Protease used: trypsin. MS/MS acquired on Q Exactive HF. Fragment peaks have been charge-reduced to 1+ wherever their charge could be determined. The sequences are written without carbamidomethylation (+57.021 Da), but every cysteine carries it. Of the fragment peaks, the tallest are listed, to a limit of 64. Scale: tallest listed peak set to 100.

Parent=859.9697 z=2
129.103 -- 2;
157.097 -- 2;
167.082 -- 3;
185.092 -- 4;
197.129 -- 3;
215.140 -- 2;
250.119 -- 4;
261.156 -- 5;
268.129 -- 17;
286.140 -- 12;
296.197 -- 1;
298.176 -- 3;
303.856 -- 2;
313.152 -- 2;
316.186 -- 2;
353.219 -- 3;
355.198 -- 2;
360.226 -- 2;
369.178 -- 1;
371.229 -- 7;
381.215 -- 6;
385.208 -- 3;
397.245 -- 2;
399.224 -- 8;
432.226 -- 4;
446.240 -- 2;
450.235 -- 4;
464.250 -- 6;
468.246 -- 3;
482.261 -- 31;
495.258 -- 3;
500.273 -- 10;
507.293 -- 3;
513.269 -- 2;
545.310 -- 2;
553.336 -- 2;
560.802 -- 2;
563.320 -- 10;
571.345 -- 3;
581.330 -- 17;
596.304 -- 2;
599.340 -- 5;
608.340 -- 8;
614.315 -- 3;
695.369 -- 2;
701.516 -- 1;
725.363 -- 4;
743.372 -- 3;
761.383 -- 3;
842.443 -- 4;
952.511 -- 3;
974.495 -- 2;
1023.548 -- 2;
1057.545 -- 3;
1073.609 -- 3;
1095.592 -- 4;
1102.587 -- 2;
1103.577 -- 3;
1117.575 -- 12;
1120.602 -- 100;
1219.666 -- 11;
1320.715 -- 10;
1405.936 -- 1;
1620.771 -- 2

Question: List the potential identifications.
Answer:
- PSTLTVPAGSTVTFVNK (very strong)

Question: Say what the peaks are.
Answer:
1120.602: y(11)
482.261: b(5)-H2O
268.129: b(3)-H2O
581.330: b(6)-H2O
286.140: b(3)
1219.666: y(12)
1320.715: y(13)
500.273: b(5)
399.224: b(4)
608.340: y(5)
371.229: a(4)
381.215: b(4)-H2O
599.340: b(6)
261.156: y(2)
185.092: b(2)
1103.577: y(11)-NH3
507.293: y(4)
298.176: int. TVP
952.511: y(9)
197.129: int. VP
571.345: a(6)
167.082: b(2)-H2O
468.246: y(9)-NH3 2+
513.269: int. PAGSTV
313.152: int. PAGS
360.226: y(3)
316.186: int. TLT
560.802: y(11) 2+
1023.548: y(10)
1102.587: y(11)-H2O
157.097: a(2)
215.140: int. TL
129.103: y(1)-H2O

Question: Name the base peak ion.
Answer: m/z: 1120.602 | Ion: y(11) | Description: the last 11 residues (PAGSTVTFVNK), charge 1+

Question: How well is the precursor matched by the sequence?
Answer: The error is -0.1 ppm, given a calculated m/z of 859.9698.